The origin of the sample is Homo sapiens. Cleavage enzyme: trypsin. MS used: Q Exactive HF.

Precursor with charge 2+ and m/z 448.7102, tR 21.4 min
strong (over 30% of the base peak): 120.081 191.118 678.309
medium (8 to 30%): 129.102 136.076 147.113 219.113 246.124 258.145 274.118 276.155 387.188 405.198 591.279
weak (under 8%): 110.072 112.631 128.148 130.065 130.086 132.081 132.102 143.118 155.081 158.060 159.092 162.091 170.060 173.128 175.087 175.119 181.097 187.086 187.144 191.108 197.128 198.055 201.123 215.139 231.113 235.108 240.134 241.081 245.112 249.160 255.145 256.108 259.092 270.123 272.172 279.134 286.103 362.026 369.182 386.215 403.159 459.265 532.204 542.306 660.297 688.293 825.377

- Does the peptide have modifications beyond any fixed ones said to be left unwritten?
  None to report.

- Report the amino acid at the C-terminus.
  It is lysine (K).

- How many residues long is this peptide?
  Residues: 7.

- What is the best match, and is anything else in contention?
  {"AFSWEEK": "firm"}

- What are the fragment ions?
  120.08 = F immonium, 129.10 = y1-H2O, 130.09 = y1-NH3, 147.11 = y1, 159.09 = W immonium, 191.12 = a2, 219.11 = b2, 235.11 = int(FS), 241.08 = int(EE-H2O), 246.12 = int(SW-CO), 256.11 = int(SW-H2O), 258.15 = y2-H2O, 259.09 = int(EE), 274.12 = int(SW), 276.16 = y2, 387.19 = y3-H2O, 403.16 = int(SWE), 405.20 = y3, 532.20 = int(SWEE), 591.28 = y4, 660.30 = y5-H2O, 678.31 = y5, 825.38 = y6